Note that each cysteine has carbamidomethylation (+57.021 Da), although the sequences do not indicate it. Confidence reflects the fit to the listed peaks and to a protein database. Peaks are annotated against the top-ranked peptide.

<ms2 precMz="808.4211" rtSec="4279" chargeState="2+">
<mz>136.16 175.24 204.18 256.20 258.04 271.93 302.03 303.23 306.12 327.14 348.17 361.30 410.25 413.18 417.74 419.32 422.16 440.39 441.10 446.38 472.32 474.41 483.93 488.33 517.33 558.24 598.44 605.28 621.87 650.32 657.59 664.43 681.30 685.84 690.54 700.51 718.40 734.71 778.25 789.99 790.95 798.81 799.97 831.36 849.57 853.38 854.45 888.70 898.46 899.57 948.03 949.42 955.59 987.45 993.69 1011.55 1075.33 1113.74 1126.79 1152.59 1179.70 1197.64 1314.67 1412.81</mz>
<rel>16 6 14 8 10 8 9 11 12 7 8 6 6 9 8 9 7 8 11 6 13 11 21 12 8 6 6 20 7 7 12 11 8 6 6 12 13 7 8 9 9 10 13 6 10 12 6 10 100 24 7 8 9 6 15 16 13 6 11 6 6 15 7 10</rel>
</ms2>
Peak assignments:
mz,ion
175.24,y1 +R
488.33,y4 +EAL
898.46,y8
1011.55,y9 +L
1197.64,y11 +AD
348.17,b3 +LAY
419.32,b4 +A
605.28,b6 +AD
718.40,b7 +L
1179.70,y11-H2O
472.32,b5-H2O
700.51,y6 or b7-H2O
136.16,Y immonium
899.57,y8 iso1
First choice: LAYAADLPTPDEALR
Est. probability: 0.99
Elemental formula: C72H114N18O24 | Explained intensity: 38% | Backbone bonds with an ion: 6 of 14 | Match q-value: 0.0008 | Protein match: DNA polymerase III subunit gamma/tau (dnaX, A0AAX3WK65) | Neutral mass: 1614.828 Da | Stretches of unproven order: L1-Y3, A5-D6, P8-D11, E12-L14

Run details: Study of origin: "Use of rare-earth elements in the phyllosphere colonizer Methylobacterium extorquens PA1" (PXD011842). The specimen is from Methylorubrum extorquens PA1. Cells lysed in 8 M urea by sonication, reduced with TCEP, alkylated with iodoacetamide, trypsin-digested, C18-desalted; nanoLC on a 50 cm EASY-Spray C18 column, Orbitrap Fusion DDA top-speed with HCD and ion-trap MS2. Protease for the digest: trypsin. The fragmentation method was HCD, and the measurements were made on Orbitrap Fusion. Fragment m/z values are accurate only to about 0.5.